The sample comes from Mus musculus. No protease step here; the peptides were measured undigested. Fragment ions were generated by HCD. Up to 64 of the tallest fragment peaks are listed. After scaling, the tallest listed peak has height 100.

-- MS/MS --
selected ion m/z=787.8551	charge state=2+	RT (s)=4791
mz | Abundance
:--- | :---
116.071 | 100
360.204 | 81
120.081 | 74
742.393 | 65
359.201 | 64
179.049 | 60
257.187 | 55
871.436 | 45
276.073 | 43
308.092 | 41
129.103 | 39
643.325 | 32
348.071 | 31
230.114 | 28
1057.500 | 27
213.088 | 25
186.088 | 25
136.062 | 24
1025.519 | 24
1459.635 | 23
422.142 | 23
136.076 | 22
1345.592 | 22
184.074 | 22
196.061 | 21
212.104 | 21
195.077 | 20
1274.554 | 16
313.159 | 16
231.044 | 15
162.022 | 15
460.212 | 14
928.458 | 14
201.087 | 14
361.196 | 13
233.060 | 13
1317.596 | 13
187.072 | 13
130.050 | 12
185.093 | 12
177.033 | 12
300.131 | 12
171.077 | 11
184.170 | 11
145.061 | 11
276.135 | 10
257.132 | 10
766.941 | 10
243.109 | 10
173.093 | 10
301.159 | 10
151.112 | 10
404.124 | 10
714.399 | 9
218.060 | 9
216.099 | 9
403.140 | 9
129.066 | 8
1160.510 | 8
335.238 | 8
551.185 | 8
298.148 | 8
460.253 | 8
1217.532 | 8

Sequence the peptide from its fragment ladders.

The neutral mass of the precursor (m/z 787.8551, 2+) is 1573.696 Da.

With a proton (1.007) as the starting point, the b ladder from the N-terminus reads:
b 643.325: +642.318 = a gap, not read here
b 742.393: +99.068 = V
b 871.436: +129.043 = E
b 928.458: +57.022 = G
b 1057.500: +129.042 = E
b 1160.510: +103.010 = C
b 1217.532: +57.022 = G
b 1274.554: +57.022 = G
b 1345.592: +71.038 = A
b 1459.635: +114.043 = N
(MH+ - H2O) less the final b ion: 97.06 = P

The steps fix [gap 642.318]VEGECGGANP, where a mass stands for residues that they leave open.

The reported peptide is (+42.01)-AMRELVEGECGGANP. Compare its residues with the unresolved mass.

642.318: (+42.01)-AMREL, 642.316 by calculation
Peptide mass: 1573.686 Da (calculated).

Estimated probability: 99%
Fragment ions:
116.071: y1
230.114: y2
643.325: b5
742.393: b6
871.436: b7
928.458: b8
1057.500: b9
1160.510: b10
1217.532: b11
1274.554: b12
1345.592: b13
1459.635: b14
212.104: y2-H2O
213.088: y2-NH3
714.399: a6
1317.596: a13
186.088: int GGA
218.060: int CGG
243.109: int GAN
300.131: int GGAN